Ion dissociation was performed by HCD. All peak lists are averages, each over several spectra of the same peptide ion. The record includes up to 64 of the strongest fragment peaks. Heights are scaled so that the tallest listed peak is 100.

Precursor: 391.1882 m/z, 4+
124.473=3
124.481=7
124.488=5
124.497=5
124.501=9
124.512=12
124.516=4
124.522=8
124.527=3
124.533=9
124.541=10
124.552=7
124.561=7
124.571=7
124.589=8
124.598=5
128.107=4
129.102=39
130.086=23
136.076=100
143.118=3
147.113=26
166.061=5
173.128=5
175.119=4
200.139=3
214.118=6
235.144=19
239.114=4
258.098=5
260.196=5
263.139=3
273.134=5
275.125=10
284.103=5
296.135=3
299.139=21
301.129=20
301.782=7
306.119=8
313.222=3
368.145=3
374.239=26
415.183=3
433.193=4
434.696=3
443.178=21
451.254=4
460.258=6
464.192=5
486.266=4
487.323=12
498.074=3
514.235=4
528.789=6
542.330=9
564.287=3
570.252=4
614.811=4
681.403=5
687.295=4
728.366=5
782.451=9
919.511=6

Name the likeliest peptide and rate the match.
1) VYYHH[Phospho]TGHIGGIK [99%]

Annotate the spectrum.
136.076: immonium Y
129.102: y(1)-H2O
147.113: y(1)
374.239: y(4)
130.086: y(1)-NH3
235.144: a(2)
487.323: y(5)
782.451: y(8)
260.196: y(2)
464.192: int(YYH)
681.403: y(7)
296.135: int(TGH)
263.139: b(2)

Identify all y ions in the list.
y1, y2, y4, y5, y7 and y8.

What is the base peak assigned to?
Peak at m/z 136.076, assigned immonium Y: the immonium ion of tyrosine.

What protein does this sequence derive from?
Large ribosomal subunit protein uL13 (rplM, P0AA10), residues 73 to 85.

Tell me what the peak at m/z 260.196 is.
The ion y(2) accounts for m/z 260.196: the last 2 residues (IK), charge 1+.